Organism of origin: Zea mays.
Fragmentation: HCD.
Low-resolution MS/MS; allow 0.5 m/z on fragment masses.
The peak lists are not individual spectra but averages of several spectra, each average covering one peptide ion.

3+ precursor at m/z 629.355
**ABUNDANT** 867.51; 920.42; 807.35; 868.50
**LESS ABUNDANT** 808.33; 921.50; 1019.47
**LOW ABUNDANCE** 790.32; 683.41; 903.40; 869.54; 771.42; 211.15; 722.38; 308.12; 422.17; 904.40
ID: GHLNQEAGLVPSLNPLVK (90%)
Molecular formula: C84H140N24O25; Monoisotopic mass: 1885.0421 Da; Intensity explained: 93%; Backbone bonds with an ion: 6 of 17; Stretches of unproven order: G1-L3, Q5-G8, P11-S12, L13-K18
Fragment assignments: [(867.51, "y8"), (920.42, "b9"), (807.35, "b8"), (868.50, "y8 iso1"), (808.33, "b8 iso1"), (921.50, "b9 iso1"), (1019.47, "b10"), (790.32, "b8-NH3 or y15++"), (683.41, "y6"), (903.40, "b9-NH3"), (722.38, "a7"), (308.12, "b3"), (422.17, "b4"), (904.40, "b9-NH3 iso1")]